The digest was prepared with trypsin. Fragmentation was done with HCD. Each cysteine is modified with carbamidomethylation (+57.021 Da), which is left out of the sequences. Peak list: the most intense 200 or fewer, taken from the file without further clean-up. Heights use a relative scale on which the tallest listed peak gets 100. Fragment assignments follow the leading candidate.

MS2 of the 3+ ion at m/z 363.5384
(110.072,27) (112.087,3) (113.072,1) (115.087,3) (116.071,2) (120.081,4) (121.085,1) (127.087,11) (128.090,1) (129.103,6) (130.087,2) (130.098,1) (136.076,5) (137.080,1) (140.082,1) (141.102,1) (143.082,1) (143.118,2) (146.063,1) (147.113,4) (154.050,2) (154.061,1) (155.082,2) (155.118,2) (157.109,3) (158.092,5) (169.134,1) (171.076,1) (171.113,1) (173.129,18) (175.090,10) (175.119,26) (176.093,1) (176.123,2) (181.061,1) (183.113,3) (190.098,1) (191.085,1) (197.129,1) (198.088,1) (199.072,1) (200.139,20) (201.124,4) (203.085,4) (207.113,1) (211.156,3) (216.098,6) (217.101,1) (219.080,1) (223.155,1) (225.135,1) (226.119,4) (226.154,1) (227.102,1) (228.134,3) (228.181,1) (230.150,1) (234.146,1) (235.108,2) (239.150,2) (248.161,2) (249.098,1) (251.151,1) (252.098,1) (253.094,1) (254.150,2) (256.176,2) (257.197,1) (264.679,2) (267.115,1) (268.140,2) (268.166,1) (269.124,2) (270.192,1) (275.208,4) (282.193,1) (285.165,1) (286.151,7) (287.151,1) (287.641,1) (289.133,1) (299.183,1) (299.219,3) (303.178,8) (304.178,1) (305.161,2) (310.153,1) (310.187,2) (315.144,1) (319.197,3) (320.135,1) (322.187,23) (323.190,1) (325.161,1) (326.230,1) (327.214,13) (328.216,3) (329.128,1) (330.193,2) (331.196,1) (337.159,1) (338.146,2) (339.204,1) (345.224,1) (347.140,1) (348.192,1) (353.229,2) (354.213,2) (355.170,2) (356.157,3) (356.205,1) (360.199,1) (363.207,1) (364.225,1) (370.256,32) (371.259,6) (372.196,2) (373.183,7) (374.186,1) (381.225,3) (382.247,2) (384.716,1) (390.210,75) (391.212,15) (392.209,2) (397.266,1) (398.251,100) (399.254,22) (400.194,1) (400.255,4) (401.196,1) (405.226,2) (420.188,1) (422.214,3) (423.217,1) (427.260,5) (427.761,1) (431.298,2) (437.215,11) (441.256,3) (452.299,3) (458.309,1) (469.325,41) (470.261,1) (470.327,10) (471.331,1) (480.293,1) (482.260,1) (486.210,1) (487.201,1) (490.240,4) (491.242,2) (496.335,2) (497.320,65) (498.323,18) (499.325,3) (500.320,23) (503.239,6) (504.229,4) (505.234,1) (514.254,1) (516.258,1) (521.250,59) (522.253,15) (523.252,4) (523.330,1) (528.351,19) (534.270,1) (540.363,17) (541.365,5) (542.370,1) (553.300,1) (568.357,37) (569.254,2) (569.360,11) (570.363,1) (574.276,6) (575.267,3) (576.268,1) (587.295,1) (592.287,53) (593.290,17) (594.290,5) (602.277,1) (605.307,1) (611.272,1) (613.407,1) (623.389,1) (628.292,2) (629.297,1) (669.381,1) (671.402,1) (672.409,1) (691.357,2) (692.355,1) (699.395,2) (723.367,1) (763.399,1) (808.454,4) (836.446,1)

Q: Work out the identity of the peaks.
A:
175.12  y1+ +R
303.18  y2+ +Q
390.21  y3+ +S
521.25  y4+ +M
592.29  y5+ +A
691.36  y6+ +V
256.18  b2+ +RV
327.21  b3+ +A
398.25  b4+ +A
497.32  b5+ +V
568.36  b6+ +A
699.40  b7+ +M
157.11  y1-H2O+
158.09  y1-NH3+
285.17  y2-H2O+
286.15  y2-NH3+
372.20  y3-H2O+
373.18  y3-NH3+
503.24  y4-H2O+
504.23  y4-NH3+
574.28  y5-H2O+
575.27  y5-NH3+
287.64  y5-H2O++
239.15  b2-NH3+
120.08  b2-NH3++
310.19  b3-NH3+
381.23  b4-NH3+
480.29  b5-NH3+
384.72  b8-H2O++
228.18  a2+
299.22  a3+
370.26  a4+
469.33  a5+
540.36  a6+
671.40  a7+
115.09  internal AA-CO
143.08  internal AA
143.12  internal VA-CO
171.11  internal VA
175.09  internal AM-CO
191.09  internal MS-CO
198.09  internal SQ-H2O
203.09  internal AM
216.10  internal SQ
219.08  internal MS
329.13  internal MSQ-H2O
347.14  internal MSQ
112.09  immonium R-NH3
176.09  internal AM-CO M+1
176.12  y1+ M+1
217.10  internal SQ M+1
287.15  y2-NH3+ M+1
304.18  y2+ M+1
328.22  b3+ M+1
371.26  a4+ M+1
374.19  y3-NH3+ M+1
391.21  y3+ M+1
399.25  b4+ M+1
400.26  b4+ M+2
470.33  a5+ M+1
471.33  a5+ M+2
498.32  b5+ M+1
499.33  b5+ M+2
505.23  y4-NH3+ M+1
522.25  y4+ M+1
523.25  y4+ M+2
541.37  a6+ M+1
542.37  a6+ M+2
569.36  b6+ M+1
570.36  b6+ M+2
576.27  y5-NH3+ M+1
593.29  y5+ M+1
594.29  y5+ M+2
672.41  a7+ M+1
692.36  y6+ M+1

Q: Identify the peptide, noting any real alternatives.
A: RVAAVAMSQR [confident, 99%]

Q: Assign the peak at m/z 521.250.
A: m/z 521.250 is labelled y4+, which refers to the last 4 residues (MSQR), charge 1+.